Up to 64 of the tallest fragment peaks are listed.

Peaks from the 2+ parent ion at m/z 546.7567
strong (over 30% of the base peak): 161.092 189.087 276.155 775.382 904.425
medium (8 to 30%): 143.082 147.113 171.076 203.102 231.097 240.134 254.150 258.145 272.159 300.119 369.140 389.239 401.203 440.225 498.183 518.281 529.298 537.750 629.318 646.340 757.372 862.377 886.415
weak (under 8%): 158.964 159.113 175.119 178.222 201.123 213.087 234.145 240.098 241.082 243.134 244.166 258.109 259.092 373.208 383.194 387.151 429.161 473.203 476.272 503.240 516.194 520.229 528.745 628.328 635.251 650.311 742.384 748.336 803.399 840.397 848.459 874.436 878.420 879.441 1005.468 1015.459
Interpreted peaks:
147.11: y1
276.16: y2
389.24: y3
518.28: y4
646.34: y5
775.38: y6
904.43: y7
1005.47: y8
503.24: y8^2+
189.09: b2
258.15: y2-H2O
628.33: y5-H2O
629.32: y5-NH3
757.37: y6-H2O
886.42: y7-H2O
171.08: b2-H2O
300.12: b3-H2O
429.16: b4-H2O
161.09: a2
537.75: precursor-H2O^2+
203.10: int(TE-CO)
213.09: int(TE-H2O)
231.10: int(TE)
240.10: int(EQ-H2O)
241.08: int(EE-H2O)
243.13: int(EI)
258.11: int(EQ)
259.09: int(EE)
369.14: int(EEQ-H2O)
387.15: int(EEQ)
516.19: int(EEQE)
Top candidate: STEEQEIEK
Posterior probability: 0.99
Monoisotopic mass: 1091.4982 Da; Matched intensity: 72%; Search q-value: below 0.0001

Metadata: The biological material was derived from Mus musculus. The sample: strain: TSGFP trophoblast stem cell line; material: trophoblast stem cells; genotype: Tbl1x-3xFlag overexpression; treatment: PD0325901; dose: 3 µM; extract: anti-FLAG co-immunoprecipitation of nuclear extract, on-bead digest; method: Orbitrap Fusion Lumos. Digestion was done with trypsin. The fragments were produced by HCD.